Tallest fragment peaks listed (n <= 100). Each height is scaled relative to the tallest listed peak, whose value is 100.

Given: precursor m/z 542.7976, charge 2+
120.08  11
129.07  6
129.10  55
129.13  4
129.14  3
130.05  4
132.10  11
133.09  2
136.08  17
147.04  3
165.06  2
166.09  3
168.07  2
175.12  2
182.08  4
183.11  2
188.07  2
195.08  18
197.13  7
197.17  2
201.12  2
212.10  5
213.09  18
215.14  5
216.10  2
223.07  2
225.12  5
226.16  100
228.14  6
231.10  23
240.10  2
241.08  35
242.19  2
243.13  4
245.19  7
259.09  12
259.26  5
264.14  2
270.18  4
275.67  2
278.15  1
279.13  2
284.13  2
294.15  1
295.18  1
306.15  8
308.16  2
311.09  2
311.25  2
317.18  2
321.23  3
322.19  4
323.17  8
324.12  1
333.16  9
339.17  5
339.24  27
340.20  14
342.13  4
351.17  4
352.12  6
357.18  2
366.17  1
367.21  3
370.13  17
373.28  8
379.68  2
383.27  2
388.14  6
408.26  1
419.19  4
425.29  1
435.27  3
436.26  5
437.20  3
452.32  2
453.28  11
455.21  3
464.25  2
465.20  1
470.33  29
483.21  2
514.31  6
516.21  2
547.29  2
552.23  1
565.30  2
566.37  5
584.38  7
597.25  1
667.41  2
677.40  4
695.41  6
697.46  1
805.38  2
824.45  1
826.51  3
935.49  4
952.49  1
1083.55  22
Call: EEELNPKIL, probability 0.99
PTMs: none; Precursor mass error: -0.5 ppm; Bond coverage: 7 of 8; Protein match: Hypoxia-inducible factor 1-alpha (HIF1A, Q16665); Location: 703-711; Organism: Homo sapiens; Observed mass: 1083.581 Da
Peak labels: b2-18 (241.08) | y4 (470.33) | int(PKI) (339.24) | a2 (231.10) | b3-18 (370.13) | int(NPK) (340.20) | b2 (259.09) | int(LNPK) (453.28) | y1 (132.10) | y3 (373.28) | y5 (584.38) | y2 (245.19) | b3 (388.14) | int(ELN-18) (339.17) | b8-18 (935.49) | y7 (826.51) | b4-18 (483.21) | int(ELN) (357.18) | y4-18 (452.32) | y6 (697.46) | b5-18 (597.25)

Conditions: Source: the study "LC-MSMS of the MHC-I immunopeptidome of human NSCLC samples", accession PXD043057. Sample: Homo sapiens. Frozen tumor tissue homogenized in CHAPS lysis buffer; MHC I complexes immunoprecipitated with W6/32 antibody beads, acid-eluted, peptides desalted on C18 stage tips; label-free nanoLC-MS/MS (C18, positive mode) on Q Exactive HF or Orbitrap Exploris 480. Experimental condition: material: lung tumor tissue; clinical group: non-small cell lung carcinoma; extract: MHC class I immunoprecipitation (W6/32), eluted peptides. The peptides were measured without protease digestion.